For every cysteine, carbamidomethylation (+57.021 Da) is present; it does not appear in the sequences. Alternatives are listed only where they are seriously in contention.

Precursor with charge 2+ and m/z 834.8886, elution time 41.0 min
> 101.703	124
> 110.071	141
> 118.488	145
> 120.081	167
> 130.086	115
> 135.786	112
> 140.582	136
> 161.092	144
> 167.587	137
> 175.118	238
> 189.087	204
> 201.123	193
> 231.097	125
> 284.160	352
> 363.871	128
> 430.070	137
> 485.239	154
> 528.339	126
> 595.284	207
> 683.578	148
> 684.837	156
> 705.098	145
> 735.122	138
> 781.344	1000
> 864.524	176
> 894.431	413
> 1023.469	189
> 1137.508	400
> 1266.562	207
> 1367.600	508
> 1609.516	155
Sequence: TSLTENEIGEFSGER 0.99
Formula: C69H109N19O29; Monoisotopic mass: 1667.7639 Da; Bond coverage: 9 of 14; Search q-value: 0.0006; Organism: Mycobacterium tuberculosis; Observed mass: 1667.763 Da; Order not fixed by the main ion series: T1-S2, G9-E10, F11-E14
Peak assignments:
y1	175.118
y5	595.284
y7	781.344
y8	894.431
y9	1023.469
y10	1137.508
y11	1266.562
y12	1367.600
b2	189.087
b3-H2O	284.160
a2	161.092
int. SL	201.123
int. TE	231.097
immonium F	120.081

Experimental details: Species in the dataset: Homo sapiens and Mycobacterium tuberculosis H37Rv. Conditions of this sample: material: exhaled breath condensate; extract: total protein, trypsin digest. Protease for the digest: trypsin. Which instrument? Q Exactive HF-X.